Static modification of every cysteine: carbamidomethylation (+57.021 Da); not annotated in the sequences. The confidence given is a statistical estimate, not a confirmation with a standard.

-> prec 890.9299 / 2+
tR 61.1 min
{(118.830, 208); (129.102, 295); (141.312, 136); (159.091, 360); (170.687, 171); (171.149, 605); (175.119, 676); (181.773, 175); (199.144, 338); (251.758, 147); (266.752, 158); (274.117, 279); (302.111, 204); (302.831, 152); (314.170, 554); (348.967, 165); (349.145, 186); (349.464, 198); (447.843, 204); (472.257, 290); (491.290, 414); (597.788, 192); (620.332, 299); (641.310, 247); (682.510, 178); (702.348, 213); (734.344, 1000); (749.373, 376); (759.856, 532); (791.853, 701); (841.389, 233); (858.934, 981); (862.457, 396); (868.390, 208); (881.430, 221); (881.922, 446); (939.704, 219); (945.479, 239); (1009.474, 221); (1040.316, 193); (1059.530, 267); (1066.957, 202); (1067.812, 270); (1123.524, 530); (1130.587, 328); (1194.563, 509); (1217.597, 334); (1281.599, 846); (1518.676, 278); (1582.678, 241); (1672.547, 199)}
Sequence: VVDWSANM[Oxidation]LEESTKR, probability 99%
PTMs: oxidation on M8
Monoisotopic mass: 1779.8461 Da
Mass error: -0.5 ppm
Intensity explained: 62%
Bond coverage: 11 of 14
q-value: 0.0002
Peak labels: immonium W at 159.091; a2+ at 171.149; y1+ at 175.119; b2+ at 199.144; int. WS at 274.117; int. DW at 302.111; b3+ at 314.170; y4+ at 491.290; y10++ at 597.788; y5+ at 620.332; y11++ at 641.310; y12-CH4SO++ at 702.348; y12++ at 734.344; y6+ at 749.373; y13-CH4SO++ at 759.856; y13++ at 791.853; y14++ at 841.389; y7+ at 862.457; p-H2O++ at 881.922; y9-CH4SO+ at 1059.530; y9+ at 1123.524; y10+ at 1194.563; y11-CH4SO+ at 1217.597; y11+ at 1281.599

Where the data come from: Species sampled: Marchantia polymorpha. Sample conditions: run type: fraction series; material: thallus with rhizoids; pooled conditions: Tak-1, Tak-2, Mpfer-1, Mpmri-1; extract: strong cation exchange fractionation; fraction: SCX fraction 8. Proteins were cut into peptides with trypsin. For these measurements the instrument was Q Exactive Plus and fragmentation was done by HCD.